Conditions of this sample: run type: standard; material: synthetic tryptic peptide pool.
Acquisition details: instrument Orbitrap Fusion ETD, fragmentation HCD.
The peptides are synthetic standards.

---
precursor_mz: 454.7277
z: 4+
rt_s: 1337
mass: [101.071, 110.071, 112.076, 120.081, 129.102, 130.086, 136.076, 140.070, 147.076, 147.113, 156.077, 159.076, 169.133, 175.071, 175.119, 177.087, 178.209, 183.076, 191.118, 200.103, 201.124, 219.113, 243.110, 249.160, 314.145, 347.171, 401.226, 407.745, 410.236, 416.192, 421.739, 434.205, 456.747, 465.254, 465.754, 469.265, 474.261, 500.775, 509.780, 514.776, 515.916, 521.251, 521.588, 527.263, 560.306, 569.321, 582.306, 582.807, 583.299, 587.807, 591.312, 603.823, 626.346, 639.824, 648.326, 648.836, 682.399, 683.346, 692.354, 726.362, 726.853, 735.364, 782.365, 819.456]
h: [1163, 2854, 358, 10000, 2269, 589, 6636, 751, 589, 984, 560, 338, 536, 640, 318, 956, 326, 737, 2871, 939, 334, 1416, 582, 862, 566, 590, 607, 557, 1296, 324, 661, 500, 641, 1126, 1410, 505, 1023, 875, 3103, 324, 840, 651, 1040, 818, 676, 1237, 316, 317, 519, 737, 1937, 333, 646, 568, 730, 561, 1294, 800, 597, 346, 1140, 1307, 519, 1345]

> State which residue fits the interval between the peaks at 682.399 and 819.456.
Between the peaks lies a gap of 137.057, matching histidine (H), for which the residue mass is 137.059.

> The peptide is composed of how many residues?
The peptide is 16 residues long.

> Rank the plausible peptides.
FAQSSNYAQHLRVHTG (almost certain)

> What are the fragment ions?
* 177.087 = y2
* 314.145 = y3
* 682.399 = y6
* 819.456 = y7
* 410.236 = y7++
* 474.261 = y8++
* 509.780 = y9++
* 591.312 = y10++
* 735.364 = y13++
* 219.113 = b2
* 347.171 = b3
* 434.205 = b4
* 159.076 = y2-H2O
* 401.226 = y7-H2O++
* 465.254 = y8-H2O++
* 500.775 = y9-H2O++
* 582.306 = y10-H2O++
* 639.824 = y11-NH3++
* 726.362 = y13-H2O++
* 726.853 = y13-NH3++
* 416.192 = b4-H2O
* 191.118 = a2
* 147.076 = internal-SS-CO
* 175.071 = internal-SS
* 200.103 = internal-AQ
* 101.071 = immonium Q
* 110.071 = immonium H
* 120.081 = immonium F
* 136.076 = immonium Y
* 582.807 = y10-H2O++ isotope

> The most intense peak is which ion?
At m/z 120.081 the ion is immonium F, which denotes the immonium ion of phenylalanine.